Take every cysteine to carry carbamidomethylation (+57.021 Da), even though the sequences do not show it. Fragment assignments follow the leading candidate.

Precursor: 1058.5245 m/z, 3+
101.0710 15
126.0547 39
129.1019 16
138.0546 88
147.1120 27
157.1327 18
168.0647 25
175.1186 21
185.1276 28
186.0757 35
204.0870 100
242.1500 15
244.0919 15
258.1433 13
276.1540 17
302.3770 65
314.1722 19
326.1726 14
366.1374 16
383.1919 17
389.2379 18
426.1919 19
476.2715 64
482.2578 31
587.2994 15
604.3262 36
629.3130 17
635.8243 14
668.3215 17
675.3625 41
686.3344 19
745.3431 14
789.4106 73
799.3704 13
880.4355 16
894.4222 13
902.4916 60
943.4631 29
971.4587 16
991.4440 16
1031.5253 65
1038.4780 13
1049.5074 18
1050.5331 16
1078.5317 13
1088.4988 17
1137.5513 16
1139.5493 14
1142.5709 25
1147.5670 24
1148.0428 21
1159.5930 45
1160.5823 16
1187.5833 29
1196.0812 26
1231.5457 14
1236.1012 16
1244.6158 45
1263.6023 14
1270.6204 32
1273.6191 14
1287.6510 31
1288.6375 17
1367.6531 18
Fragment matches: [(147.1120, "y1"), (276.1540, "y2"), (389.2379, "y3"), (476.2715, "y4"), (604.3262, "y5"), (675.3625, "y6"), (789.4106, "y7"), (902.4916, "y8"), (1031.5253, "y9"), (1159.5930, "y10"), (1287.6510, "y11"), (1147.5670, "y21^2"), (1196.0812, "y22^2"), (1244.6158, "y23^2"), (185.1276, "b2"), (314.1722, "b3"), (629.3130, "b6"), (686.3344, "b7"), (880.4355, "b9"), (129.1019, "y1-H2O"), (258.1433, "y2-H2O"), (587.2994, "y5-NH3"), (1142.5709, "y10-NH3"), (1270.6204, "y11-NH3"), (635.8243, "y11-NH3^2"), (1187.5833, "y22-NH3^2"), (1236.1012, "y23-NH3^2"), (383.1919, "b4-H2O"), (482.2578, "b5-H2O"), (668.3215, "b7-H2O"), (157.1327, "a2"), (242.1500, "internal LQ"), (101.0710, "immonium Q"), (1160.5823, "y10 13C"), (1288.6375, "y11 13C")]
Best match: ALESVEGPPPPGNQAAEELQQEINAQSLEK - very high
Formula: C135H217N37O51 | Monoisotopic mass: 3172.5524 Da | Explained intensity: 57% | Bond coverage: 17 of 29 | Source protein: Phosphatidylinositol 3,4,5-trisphosphate-dependent Rac exchanger 1 protein (Prex1, Q69ZK0) | Location: 1462-1491

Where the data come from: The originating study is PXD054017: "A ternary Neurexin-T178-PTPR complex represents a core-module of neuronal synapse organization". The study covers Mus musculus and Rattus norvegicus. The sample: material: brain membrane fraction; treatment: none (input membranes); method: Q Exactive HF-X, HCD top25. Enzyme used for proteolysis: trypsin. The data were collected using HCD fragmentation.